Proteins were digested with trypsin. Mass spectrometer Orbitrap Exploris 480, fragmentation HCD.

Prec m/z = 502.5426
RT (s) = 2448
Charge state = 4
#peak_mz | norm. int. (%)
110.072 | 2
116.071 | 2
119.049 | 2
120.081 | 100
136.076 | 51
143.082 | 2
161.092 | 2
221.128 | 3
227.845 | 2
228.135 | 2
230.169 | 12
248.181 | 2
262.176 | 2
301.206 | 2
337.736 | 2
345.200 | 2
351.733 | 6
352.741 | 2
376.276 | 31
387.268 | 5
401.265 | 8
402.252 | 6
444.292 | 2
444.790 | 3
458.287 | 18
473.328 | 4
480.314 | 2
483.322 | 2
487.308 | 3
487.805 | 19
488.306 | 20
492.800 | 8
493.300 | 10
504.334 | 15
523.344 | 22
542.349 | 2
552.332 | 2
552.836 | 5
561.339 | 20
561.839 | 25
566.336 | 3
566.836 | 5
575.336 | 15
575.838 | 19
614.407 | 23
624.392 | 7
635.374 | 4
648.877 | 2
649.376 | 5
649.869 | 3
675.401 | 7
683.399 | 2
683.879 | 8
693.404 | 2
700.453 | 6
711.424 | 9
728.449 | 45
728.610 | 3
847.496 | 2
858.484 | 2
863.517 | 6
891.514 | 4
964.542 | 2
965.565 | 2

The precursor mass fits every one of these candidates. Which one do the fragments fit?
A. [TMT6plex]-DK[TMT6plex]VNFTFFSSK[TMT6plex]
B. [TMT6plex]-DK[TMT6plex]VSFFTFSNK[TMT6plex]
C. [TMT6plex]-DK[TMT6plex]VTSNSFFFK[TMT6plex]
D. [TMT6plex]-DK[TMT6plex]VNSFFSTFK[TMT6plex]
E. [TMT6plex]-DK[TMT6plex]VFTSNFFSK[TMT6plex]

D fits best.

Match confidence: 99%
Explained peaks: 120.08 immonium F; 230.17 intact tag; 262.18 y2++; 345.20 b1; 351.73 b2++; 376.28 y1; 401.27 b3++; 458.29 b4++; 492.80 b5-H2O++; 493.30 b5-H2O++ M+1; 523.34 y2; 566.34 b6-H2O++; 575.34 b6++; 575.84 b6++ M+1; 624.39 y3; 648.88 b7++; 683.88 b8-NH3++; 711.42 y4; 858.48 y5